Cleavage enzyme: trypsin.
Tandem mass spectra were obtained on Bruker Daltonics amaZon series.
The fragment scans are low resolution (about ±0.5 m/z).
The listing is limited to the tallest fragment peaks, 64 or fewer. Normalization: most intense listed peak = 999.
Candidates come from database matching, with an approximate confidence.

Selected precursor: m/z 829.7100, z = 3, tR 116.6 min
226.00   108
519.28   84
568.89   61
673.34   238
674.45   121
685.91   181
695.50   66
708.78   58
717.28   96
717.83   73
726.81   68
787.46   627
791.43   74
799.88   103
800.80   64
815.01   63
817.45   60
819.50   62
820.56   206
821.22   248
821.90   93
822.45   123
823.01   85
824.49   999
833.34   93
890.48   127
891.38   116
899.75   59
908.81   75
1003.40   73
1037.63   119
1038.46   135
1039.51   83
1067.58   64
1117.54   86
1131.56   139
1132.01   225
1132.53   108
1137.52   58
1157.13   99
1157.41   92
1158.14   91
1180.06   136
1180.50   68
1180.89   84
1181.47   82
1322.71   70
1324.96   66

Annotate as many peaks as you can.
673.34 y5
833.34 y6 +C[+57.0215]
890.48 y7 +G
1037.63 y8 +F
519.28 y8²⁺
568.89 y9²⁺ +V
685.91 y11²⁺ +AY
1131.56 y18²⁺
1180.06 y19²⁺ +P
787.46 y19³⁺
226.00 b2 +KP
1117.54 b9
799.88 b13²⁺
1157.13 b19²⁺
717.28 b12-H2O²⁺ or b12-NH3²⁺
674.45 y5 isotope

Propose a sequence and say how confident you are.
KPEELNQYDAYVFGC[+57.0215]PTYHR [0.99]

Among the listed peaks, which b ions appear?
b2, b9, b13 and b19.

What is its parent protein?
Flavodoxin/nitric oxide synthase (dsmv_0196, S7TPF8), residues 43 to 62.

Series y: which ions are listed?
y5, y6, y7, y8, y9, y11, y18 and y19.